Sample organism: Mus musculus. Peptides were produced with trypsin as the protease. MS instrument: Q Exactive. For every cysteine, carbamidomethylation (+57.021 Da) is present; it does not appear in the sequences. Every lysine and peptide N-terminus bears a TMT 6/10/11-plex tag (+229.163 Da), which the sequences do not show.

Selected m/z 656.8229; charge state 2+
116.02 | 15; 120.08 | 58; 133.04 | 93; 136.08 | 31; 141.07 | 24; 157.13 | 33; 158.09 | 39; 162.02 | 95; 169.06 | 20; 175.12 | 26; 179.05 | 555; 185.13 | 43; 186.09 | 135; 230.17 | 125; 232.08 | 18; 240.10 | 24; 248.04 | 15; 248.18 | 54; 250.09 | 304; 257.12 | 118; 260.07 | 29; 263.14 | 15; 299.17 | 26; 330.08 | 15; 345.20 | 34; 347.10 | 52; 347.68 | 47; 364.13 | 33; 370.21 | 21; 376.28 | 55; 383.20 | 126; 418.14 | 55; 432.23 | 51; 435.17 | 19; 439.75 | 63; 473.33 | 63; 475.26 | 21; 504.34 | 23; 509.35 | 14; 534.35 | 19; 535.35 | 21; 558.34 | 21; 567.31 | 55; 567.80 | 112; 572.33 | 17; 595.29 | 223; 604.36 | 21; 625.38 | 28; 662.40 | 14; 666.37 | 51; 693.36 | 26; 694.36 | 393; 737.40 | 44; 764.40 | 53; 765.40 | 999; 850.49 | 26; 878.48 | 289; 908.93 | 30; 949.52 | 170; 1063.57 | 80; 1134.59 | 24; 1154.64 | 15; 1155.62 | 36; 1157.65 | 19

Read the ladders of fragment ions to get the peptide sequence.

The precursor is at m/z 656.8229, its charge is 2+, and its neutral mass is 1311.631 Da.

The y series is read from the C-terminus and starts from water plus a proton (19.018):
y1 179.05: +160.03 = C(+57.02)
y2 250.09: +71.04 = A
y3 364.13: +114.04 = N
y4 435.17: +71.04 = A
Gap from the last y ion to MH+: 877.47 = a stretch that the mass alone does not identify

b ladder as read from the N-terminus, with a proton (1.007) as the base:
b1 345.20: +344.19 = D with the terminal +229.16
b2 432.23: +87.03 = S
b3 595.29: +163.06 = Y
b4 694.36: +99.07 = V
b5 765.40: +71.04 = A
b6 878.48: +113.08 = L/I
b7 949.52: +71.04 = A
b8 1063.57: +114.05 = N
b9 1134.59: +71.02 = A
The last b ion falls 160.04 short of MH+ minus water, which corresponds to C(+57.02)

Matched peptide: DSYVAIANAC. Calculated mass: 1311.633 Da. The ladders do not distinguish L from I.

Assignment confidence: confident
Interpreted peaks: [(765.40, "b5"), (179.05, "y1"), (694.36, "b4"), (250.09, "y2"), (878.48, "b6"), (595.29, "b3"), (949.52, "b7"), (186.09, "internal-AN"), (230.17, "whole tag"), (257.12, "internal-ANA"), (133.04, "immonium C(cam)"), (1063.57, "b8"), (418.14, "y4-NH3"), (347.10, "y3-NH3"), (432.23, "b2"), (737.40, "a5"), (185.13, "internal-AI"), (158.09, "internal-AN-CO"), (345.20, "b1"), (157.13, "internal-AI-CO"), (364.13, "y3"), (136.08, "immonium Y"), (299.17, "internal-IAN"), (850.49, "a6"), (1134.59, "b9"), (370.21, "internal-AIAN"), (435.17, "y4"), (232.08, "y2-H2O"), (263.14, "internal-YV")]